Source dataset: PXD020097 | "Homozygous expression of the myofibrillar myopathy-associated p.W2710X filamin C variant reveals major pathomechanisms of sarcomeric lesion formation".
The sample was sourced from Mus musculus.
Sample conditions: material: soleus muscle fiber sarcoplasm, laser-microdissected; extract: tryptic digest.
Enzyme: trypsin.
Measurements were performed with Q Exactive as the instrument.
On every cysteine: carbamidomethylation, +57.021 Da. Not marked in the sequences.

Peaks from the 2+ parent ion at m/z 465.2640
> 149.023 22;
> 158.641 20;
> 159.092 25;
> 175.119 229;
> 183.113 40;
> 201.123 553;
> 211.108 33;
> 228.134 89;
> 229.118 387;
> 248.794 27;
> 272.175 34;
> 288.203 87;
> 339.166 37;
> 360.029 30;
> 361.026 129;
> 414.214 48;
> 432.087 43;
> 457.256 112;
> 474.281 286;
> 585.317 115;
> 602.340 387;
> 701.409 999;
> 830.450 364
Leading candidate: VEVQWLR
Reliability: firm
Modifications: none | Chemical formula: C43H68N12O11 | Calculated mass: 928.5131 Da | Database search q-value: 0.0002 | Protein's organism: Mus musculus | Precursor neutral mass: 928.513 Da
Peak labels:
ion	m/z
Imm-W	159.092
y1	175.119
a2	201.123
b2-H2O	211.108
internal VQ	228.134
b2	229.118
y2	288.203
internal VQW	414.214
y3-NH3	457.256
y3	474.281
y4-NH3	585.317
y4	602.340
y5	701.409
y6	830.450